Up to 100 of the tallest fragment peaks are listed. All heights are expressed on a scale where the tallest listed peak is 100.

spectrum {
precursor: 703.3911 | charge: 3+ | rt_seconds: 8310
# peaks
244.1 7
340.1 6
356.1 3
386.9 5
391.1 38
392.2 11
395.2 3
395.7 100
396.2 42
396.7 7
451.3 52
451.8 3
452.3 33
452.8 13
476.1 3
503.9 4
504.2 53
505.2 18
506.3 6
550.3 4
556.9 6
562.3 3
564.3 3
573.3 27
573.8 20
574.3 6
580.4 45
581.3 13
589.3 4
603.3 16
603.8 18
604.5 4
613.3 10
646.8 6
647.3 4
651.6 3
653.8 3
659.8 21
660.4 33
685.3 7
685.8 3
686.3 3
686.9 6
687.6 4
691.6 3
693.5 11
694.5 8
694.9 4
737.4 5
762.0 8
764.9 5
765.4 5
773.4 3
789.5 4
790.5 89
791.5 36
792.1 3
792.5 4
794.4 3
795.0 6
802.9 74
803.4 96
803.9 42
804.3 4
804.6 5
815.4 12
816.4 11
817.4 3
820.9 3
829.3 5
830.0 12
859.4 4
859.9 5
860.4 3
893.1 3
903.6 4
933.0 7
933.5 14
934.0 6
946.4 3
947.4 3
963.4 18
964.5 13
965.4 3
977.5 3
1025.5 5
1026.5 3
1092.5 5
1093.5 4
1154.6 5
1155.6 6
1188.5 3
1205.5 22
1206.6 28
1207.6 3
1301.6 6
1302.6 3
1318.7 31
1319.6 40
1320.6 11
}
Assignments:
- y1 +K[+304.2071], 451.3
- y2 +E, 580.4
- y3 +L, 693.5
- y4 +P, 790.5
- y4 2+, 395.7
- y5 +L, 903.6
- y7 2+ +EI, 573.8
- y11 2+, 803.4
- y13 2+ +FI, 933.5
- b2 +NE, 244.1
- b3 +F, 391.1
- b4 +I, 504.2
- b8, 963.4
- b9 +E, 1092.5
- b10 +I, 1205.5
- b10 2+, 603.8
- b11 +L, 1318.7
- b11 2+, 659.8
- b13 2+ +PL, 764.9
- b6-NH3, 685.3
- b8-NH3, 946.4
- b11-NH3, 1301.6
- b3 isotope, 392.2
- b4 isotope, 505.2
- y2 isotope, 581.3
- y4 isotope, 791.5
- b8 isotope, 964.5
- b11-NH3 isotope, 1302.6
Top candidate: NEFIPTNFEILPLEK[+304.2071] 0.99
Mods: a TMTpro tag on K15
Elemental formula: C93[13C]7H155N19[15N]2O28
Calculated monoisotopic mass: 2107.1526 Da
Intensity explained: 54%
Source protein: Insulin-degrading enzyme (IDE, P14735)
Location: 528-542
Organism: Homo sapiens

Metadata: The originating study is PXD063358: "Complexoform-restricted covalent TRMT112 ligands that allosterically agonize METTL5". The sample analysed here came from Homo sapiens. Recorded for this sample: strain: Ramos; material: cells; extract: streptavidin enrichment of probe-labelled proteins (protein-directed ABPP); method: TMT multiplex, MS3, Orbitrap; multiplexed conditions: DMSO or competitors FWG-1A, FWG-1B, FWG-2A, FWG-2B (50 µM, 3 h) followed by alkyne probes FWG-3A, FWG-3B, FWG-4A, FWG-4B (10 µM, 1 h); fraction: 07. Peptides were produced with trypsin as the protease. Fragmentation used: CID. Fragment masses are of low resolution, good to about 0.5 m/z.